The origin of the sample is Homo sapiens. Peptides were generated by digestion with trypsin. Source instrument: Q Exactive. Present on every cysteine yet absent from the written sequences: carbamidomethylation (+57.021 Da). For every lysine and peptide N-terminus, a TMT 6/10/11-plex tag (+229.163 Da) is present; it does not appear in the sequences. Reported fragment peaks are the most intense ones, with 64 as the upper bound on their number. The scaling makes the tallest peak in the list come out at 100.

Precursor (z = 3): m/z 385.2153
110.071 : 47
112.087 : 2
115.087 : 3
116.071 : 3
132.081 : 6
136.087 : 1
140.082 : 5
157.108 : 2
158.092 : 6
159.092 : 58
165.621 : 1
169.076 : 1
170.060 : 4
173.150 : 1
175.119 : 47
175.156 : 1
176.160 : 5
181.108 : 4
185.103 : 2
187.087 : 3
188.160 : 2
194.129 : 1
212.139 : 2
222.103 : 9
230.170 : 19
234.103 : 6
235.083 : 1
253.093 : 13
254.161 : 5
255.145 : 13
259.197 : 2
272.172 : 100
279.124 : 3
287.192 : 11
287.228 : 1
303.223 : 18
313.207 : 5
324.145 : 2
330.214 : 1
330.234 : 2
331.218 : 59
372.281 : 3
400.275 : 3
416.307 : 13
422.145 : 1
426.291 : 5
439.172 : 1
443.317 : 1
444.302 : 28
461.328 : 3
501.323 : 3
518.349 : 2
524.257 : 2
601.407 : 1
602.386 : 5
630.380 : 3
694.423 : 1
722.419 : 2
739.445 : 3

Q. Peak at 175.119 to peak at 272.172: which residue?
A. The residue mass of proline (P) is 97.053, which matches the gap of 97.053.

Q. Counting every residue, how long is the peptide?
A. 7 residues.

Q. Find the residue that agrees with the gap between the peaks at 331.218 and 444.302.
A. The separation is 113.084, consistent with leucine or isoleucine (L/I) at residue mass 113.084.

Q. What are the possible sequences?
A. TLWHDPR
Conf.: almost certain, 98%
Other contenders: none

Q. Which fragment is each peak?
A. 110.071 [H immonium], 112.087 [R-17 immonium], 157.108 [y1-18], 158.092 [y1-17], 159.092 [W immonium], 175.119 [y1], 230.170 [whole tag], 253.093 [internal-HD], 254.161 [y2-18], 255.145 [y2-17], 272.172 [y2], 303.223 [a1], 324.145 [internal-WH], 331.218 [b1], 416.307 [a2], 426.291 [b2-18], 439.172 [internal-WHD], 444.302 [b2], 524.257 [y4], 602.386 [a3], 630.380 [b3]

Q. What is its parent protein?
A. Thrombospondin-1 (THBS1, P07996), residues 1092 to 1098 (other genes whose proteins hold it: 1).

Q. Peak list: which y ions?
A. y1, y2 and y4.

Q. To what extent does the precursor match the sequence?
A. That is an error of -0.2 ppm, since the calculated m/z is 385.2154.